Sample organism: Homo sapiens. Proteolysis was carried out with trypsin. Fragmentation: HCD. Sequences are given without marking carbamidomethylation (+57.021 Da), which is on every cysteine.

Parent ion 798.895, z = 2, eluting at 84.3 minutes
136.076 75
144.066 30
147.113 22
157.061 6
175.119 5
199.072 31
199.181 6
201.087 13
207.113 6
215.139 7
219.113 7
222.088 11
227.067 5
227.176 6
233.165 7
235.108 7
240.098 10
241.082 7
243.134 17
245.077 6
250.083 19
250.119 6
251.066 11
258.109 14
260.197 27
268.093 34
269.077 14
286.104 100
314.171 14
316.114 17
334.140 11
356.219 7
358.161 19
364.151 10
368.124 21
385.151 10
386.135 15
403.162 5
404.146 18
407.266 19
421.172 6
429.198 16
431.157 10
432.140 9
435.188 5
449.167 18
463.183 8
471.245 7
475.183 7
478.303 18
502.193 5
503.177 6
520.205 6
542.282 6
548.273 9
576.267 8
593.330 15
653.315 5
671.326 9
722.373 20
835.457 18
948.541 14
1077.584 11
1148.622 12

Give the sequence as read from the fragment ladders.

The precursor has m/z 798.895 and charge 2+, which gives a neutral mass of 1595.775 Da.

y series from the C-terminal end, starting value H2O + H+ (19.018):
y1 147.113: +128.095 = K
y2 260.197: +113.084 = L/I
y3 407.266: +147.069 = F
y4 478.303: +71.037 = A
y5 593.330: +115.027 = D
y6 722.373: +129.043 = E
y7 835.457: +113.084 = L/I
y8 948.541: +113.084 = L/I
y9 1077.584: +129.043 = E
y10 1148.622: +71.038 = A
The last y ion falls 448.16 short of MH+, which corresponds to a gap of unknown composition

b series | from N-terminus | start H+ (1.007):
b? 286.104: +285.097 = a gap of unknown composition
b? 449.167: +163.063 = Y
b? 520.205: +71.038 = A

What the steps support is {285.097}YAELLEDAFLK; they leave the rest open. Leu and Ile weigh the same, so both are written L.

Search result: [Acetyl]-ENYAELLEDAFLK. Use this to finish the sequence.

285.097 = [Acetyl]-EN (calculated 285.096)
Peptide mass: 1595.772 Da (calculated).

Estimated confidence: firm
Annotated peaks: 147.113 -> y(1), 260.197 -> y(2), 407.266 -> y(3), 478.303 -> y(4), 593.330 -> y(5), 722.373 -> y(6), 835.457 -> y(7), 948.541 -> y(8), 1077.584 -> y(9), 1148.622 -> y(10), 286.104 -> b(2), 449.167 -> b(3), 520.205 -> b(4), 268.093 -> b(2)-H2O, 269.077 -> b(2)-NH3, 431.157 -> b(3)-H2O, 432.140 -> b(3)-NH3, 502.193 -> b(4)-H2O, 503.177 -> b(4)-NH3, 144.066 -> a(1), 258.109 -> a(2), 421.172 -> a(3), 199.181 -> LL-CO internal, 201.087 -> AE internal, 207.113 -> YA-CO internal, 215.139 -> EL-CO internal, 219.113 -> AF internal, 227.067 -> ED-H2O internal, 227.176 -> LL internal, 235.108 -> YA internal, 243.134 -> EL internal, 245.077 -> ED internal, 314.171 -> AEL internal, 316.114 -> EDA internal, 334.140 -> DAF internal, 356.219 -> ELL internal, 358.161 -> LED internal, 364.151 -> YAE internal, 429.198 -> LEDA internal, 463.183 -> EDAF internal, 471.245 -> LLED internal, 136.076 -> Y immonium